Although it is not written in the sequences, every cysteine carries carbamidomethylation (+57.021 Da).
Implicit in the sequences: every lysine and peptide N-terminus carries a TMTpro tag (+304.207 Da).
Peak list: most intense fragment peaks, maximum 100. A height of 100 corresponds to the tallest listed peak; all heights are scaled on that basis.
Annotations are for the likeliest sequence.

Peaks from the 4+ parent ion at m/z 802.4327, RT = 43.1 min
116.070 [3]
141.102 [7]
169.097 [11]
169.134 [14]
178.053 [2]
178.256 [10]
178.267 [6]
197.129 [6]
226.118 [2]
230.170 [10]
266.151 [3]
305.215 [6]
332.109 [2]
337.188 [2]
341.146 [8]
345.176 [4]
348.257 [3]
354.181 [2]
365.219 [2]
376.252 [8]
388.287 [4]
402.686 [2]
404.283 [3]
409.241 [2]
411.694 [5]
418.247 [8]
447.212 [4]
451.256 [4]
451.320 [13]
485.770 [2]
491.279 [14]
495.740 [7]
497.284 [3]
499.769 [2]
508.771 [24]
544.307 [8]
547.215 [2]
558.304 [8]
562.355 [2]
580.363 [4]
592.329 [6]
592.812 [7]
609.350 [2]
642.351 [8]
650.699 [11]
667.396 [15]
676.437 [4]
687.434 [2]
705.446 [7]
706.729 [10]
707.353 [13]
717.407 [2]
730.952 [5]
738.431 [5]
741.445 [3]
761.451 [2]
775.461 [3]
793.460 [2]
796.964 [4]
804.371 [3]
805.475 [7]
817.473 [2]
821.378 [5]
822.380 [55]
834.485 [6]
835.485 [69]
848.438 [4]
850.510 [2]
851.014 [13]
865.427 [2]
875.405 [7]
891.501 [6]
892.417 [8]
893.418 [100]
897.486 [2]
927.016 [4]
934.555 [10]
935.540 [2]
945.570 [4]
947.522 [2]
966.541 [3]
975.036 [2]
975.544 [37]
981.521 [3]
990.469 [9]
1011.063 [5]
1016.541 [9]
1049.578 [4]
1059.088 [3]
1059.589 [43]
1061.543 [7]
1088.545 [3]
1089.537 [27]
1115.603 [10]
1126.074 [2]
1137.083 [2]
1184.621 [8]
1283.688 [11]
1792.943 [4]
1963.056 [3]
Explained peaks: AP-CO internal = 141.102; AP internal = 169.097; PV-CO internal = 169.134; PV internal = 197.129; PAG internal = 226.118; PAP internal = 266.151; cleaved tag = 305.215; DTD internal = 332.109; PAPA internal = 337.188; PAGD internal = 341.146; a1 = 348.257; APVP internal = 365.219; b1 = 376.252; y5-H2O^2+ = 409.241; y5^2+ = 418.247; y1 = 451.320; b2 = 491.279; y2-H2O = 562.355; y2 = 580.363; b3 = 592.329; y13^3+ = 650.699; y3 = 667.396; y15^3+ = 706.729; b4 = 707.353; y4 = 738.431; y8^2+ = 741.445; QKDV internal = 775.461; y9-NH3^2+ = 796.964; b5-H2O = 804.371; y9^2+ = 805.475; y5-H2O = 817.473; b5 = 822.380; y5 = 835.485; a6 = 865.427; b6-H2O = 875.405; y11^2+ = 891.501; b6 = 893.418; y12^2+ = 927.016; y6 = 934.555; y13-H2O^2+ = 966.541; y13^2+ = 975.544; b7 = 990.469; y14^2+ = 1011.063; y7 = 1049.578; y15^2+ = 1059.589; a8 = 1061.543; b8 = 1089.537; b17^2+ = 1137.083
Peptide call: ADTDDAPVPAPAGDQKDVPASEK
Match confidence: confident
Modifications: only the fixed ones
Precursor mass error: +2.9 ppm
Intensity explained: 69%
Source protein: Nucleobindin-1 (Nucb1, Q02819)
Organism: Mus musculus
Measured neutral mass: 3205.702 Da
Order not fixed by the main ion series: G13-D14

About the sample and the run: This sample is of Mus musculus origin. Experimental condition: material: heart. The protease used was trypsin. The fragmentation method was HCD, and the measurements were made on Orbitrap Fusion Lumos.